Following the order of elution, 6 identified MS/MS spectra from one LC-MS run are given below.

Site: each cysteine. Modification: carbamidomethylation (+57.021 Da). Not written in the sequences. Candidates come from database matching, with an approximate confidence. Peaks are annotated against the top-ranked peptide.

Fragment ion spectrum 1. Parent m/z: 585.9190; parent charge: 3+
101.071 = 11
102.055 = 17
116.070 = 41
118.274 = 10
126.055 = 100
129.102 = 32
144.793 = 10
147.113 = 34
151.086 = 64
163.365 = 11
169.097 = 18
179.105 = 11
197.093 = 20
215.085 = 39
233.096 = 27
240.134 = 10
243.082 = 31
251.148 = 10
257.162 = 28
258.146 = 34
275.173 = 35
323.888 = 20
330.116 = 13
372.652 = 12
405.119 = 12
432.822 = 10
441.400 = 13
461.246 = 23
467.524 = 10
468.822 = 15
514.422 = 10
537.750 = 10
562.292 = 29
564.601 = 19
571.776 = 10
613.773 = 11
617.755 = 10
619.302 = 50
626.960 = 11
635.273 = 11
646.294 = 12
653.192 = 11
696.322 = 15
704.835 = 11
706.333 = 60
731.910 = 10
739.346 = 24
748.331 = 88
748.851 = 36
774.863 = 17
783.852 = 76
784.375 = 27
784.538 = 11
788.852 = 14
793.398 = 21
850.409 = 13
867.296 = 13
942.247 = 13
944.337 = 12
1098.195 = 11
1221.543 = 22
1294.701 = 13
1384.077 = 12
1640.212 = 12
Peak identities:
748.331  y15++
783.852  y16++
706.333  y7+
619.302  y6+
275.173  y2+
258.146  y2-NH3+
147.113  y1+
129.102  y1-H2O+
243.082  b2-H2O+
562.292  y5+
257.162  y2-H2O+
233.096  a2+
197.093  b2-CH4SO+
102.055  E immonium
330.116  b3-H2O+
372.652  b6-H2O++
101.071  Q immonium
Top candidate: [Acetyl]-M[Oxidation]ASEREGSGSSGTGEQK
Conf.: 0.90
Precursor mass error: -1.5 ppm; Share of listed intensity explained: 41%; Order taken from the database: S3-S10, T13-E15

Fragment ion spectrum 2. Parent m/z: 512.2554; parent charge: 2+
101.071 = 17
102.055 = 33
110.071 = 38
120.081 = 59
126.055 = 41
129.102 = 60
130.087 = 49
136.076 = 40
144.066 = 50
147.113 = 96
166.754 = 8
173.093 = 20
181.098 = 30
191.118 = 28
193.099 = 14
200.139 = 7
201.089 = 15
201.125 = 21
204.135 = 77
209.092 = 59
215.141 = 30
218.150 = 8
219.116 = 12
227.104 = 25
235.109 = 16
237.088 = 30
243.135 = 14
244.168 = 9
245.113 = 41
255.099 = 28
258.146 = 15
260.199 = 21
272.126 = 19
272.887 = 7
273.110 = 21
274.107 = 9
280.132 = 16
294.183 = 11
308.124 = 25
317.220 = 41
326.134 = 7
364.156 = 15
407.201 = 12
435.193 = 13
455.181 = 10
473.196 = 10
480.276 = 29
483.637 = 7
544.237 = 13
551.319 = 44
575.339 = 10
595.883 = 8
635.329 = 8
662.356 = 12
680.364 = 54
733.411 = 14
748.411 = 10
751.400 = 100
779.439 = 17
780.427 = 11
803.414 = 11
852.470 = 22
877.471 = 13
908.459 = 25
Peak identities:
751.400  y7+
147.113  y1+
204.135  y2+
129.102  y1-H2O+
680.364  y6+
144.066  a1+
130.087  y1-NH3+
551.319  y5+
245.113  a2+
317.220  y3+
136.076  Y immonium
102.055  E immonium
255.099  b2-H2O+
273.110  b2+
173.093  int(TA)
272.126  int(AEA)
235.109  int(AY)
201.089  int(AE)
662.356  y6-H2O+
455.181  b4-H2O+
326.134  b3-H2O+
Top candidate: [Acetyl]-ETAEAYLGK
Conf.: 0.99
Precursor mass error: +4.1 ppm; Share of listed intensity explained: 51%; Order taken from the database: E1-T2, A5-Y6

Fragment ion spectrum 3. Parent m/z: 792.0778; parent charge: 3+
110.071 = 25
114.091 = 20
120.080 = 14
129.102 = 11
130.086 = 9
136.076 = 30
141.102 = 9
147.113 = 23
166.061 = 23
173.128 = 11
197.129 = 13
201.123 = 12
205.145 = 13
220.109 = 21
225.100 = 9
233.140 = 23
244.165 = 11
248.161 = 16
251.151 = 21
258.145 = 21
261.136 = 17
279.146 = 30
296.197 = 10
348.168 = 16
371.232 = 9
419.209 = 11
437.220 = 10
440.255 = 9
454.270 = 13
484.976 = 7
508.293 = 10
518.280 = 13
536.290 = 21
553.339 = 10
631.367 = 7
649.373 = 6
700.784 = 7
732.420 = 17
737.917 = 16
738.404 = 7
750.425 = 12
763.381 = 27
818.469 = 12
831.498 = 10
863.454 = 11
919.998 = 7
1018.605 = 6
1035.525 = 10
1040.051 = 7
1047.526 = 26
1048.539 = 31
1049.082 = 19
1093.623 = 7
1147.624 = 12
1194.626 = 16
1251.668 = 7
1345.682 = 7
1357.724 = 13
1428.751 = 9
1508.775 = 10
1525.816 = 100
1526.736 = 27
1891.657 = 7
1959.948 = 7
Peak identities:
1048.539  y19++
279.146  b2+
136.076  Y immonium
763.381  y13++
1047.526  y9+
110.071  H immonium
147.113  y1+
536.290  b5+
251.151  a2+
258.145  int(SAV)
114.091  a1+
261.136  b2-H2O+
732.420  b7-H2O+
348.168  b3-H2O+
248.161  y2+
120.080  F immonium
518.280  b5-H2O+
750.425  b7+
818.469  y7+
863.454  y15++
419.209  b4-H2O+
129.102  y1-H2O+
437.220  b4+
508.293  a5+
371.232  int(SAVI)
130.086  y1-NH3+
1040.051  y19-NH3++
919.998  y16++
631.367  b6-H2O+
649.373  b6+
Top candidate: [Acetyl]-VHSAVITVPAYFNDSQRQATK
Conf.: 0.90
Precursor mass error: +1.6 ppm; Share of listed intensity explained: 50%; Order taken from the database: V1-H2, S3-A4, P9-F12, N13-D14, S15-A19

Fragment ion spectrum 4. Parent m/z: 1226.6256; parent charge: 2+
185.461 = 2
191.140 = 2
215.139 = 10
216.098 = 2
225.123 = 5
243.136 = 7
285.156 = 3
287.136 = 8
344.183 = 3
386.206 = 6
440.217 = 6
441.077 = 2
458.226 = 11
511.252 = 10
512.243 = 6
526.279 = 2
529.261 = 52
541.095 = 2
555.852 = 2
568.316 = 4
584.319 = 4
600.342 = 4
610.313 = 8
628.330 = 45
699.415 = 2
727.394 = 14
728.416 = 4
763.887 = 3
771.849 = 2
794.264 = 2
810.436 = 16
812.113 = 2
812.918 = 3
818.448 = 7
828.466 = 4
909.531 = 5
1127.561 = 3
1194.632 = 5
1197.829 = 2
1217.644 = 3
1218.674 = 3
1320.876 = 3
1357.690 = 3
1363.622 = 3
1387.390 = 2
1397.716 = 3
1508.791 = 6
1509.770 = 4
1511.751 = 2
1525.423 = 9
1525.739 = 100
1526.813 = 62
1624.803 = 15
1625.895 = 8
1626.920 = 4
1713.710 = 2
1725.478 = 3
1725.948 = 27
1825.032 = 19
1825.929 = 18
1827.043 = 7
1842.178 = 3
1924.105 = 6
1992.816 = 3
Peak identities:
1525.739  y13+
529.261  b5+
628.330  b6+
810.436  b8-H2O+
1624.803  y14+
727.394  b7+
458.226  b4+
511.252  b5-H2O+
215.139  a2+
610.313  b6-H2O+
287.136  int(TNA)
818.448  y7+
243.136  b2+
512.243  b5-NH3+
440.217  b4-H2O+
386.206  int(VTNA)
225.123  b2-H2O+
285.156  int(NAV)
344.183  b3+
812.918  y14++
1217.644  prec-H2O++
216.098  int(TN)
Top candidate: [Acetyl]-TVTNAVVTVPAYFNDSQRQATK
Conf.: 0.90
Precursor mass error: -1.1 ppm; Share of listed intensity explained: 57%; Order taken from the database: T1-V2, P10-D15, S16-K22

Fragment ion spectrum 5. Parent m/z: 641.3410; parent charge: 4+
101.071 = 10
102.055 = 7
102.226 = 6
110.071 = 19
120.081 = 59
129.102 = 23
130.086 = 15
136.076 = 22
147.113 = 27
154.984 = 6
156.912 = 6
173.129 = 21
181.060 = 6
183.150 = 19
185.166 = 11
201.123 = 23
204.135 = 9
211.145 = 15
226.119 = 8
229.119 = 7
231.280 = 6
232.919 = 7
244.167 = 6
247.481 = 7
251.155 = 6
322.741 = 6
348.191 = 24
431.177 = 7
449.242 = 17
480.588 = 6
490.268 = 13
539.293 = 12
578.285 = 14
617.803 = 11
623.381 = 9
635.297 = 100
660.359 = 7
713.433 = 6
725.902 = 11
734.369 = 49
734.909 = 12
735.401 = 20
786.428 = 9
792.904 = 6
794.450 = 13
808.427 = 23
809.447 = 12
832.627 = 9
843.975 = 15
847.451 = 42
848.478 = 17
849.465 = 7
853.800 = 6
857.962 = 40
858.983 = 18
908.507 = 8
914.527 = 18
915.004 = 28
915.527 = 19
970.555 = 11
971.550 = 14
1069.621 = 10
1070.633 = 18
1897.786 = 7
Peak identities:
635.297  y7+
120.081  F immonium
734.369  y8+
847.451  y9+
857.962  b14++
147.113  y1+
348.191  y4+
201.123  int(DI-CO)
808.427  b13++
129.102  y1-H2O+
110.071  H immonium
449.242  y5+
130.086  y1-NH3+
578.285  y6+
490.268  b12+++
539.293  b13+++
101.071  Q immonium
204.135  y2+
102.055  E immonium
229.119  int(DI)
849.465  b14-NH3++
792.904  y15-NH3++
Top candidate: DRFTDILVRHQSFVLVGETGSGK selected as M+1
Conf.: 0.90
Share of listed intensity explained: 53%; Order taken from the database: D1-S12, G20-S21

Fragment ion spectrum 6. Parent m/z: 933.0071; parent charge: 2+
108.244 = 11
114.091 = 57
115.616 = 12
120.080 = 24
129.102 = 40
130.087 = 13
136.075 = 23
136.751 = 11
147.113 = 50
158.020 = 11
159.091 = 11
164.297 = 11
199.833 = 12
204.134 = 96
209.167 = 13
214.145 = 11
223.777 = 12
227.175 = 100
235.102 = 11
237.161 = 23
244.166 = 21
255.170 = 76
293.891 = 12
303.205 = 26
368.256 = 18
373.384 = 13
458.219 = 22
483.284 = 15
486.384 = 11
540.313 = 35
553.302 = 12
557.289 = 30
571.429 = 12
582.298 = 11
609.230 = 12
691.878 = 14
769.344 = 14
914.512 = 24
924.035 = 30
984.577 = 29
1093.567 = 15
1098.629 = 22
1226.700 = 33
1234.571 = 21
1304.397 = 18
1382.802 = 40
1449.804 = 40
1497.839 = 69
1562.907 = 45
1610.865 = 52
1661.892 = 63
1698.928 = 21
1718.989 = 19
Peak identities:
227.175  a2+
204.134  y2+
255.170  b2+
1661.892  b15+
114.091  a1+
1610.865  y15+
147.113  y1+
129.102  y1-H2O+
540.313  b5+
303.205  y3+
237.161  b2-H2O+
368.256  b3+
483.284  b4+
691.878  y13++
130.087  y1-NH3+
Top candidate: [Acetyl]-VLLDGVQNPRAEDLVGK
Conf.: 0.90
Precursor mass error: -3.1 ppm; Share of listed intensity explained: 47%; Order taken from the database: V1-L2, V6-L14

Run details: Sample source (organism): Homo sapiens. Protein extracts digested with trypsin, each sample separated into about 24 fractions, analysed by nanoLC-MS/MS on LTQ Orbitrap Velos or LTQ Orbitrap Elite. enzyme=trypsin. The technique used to fragment the peptides was HCD.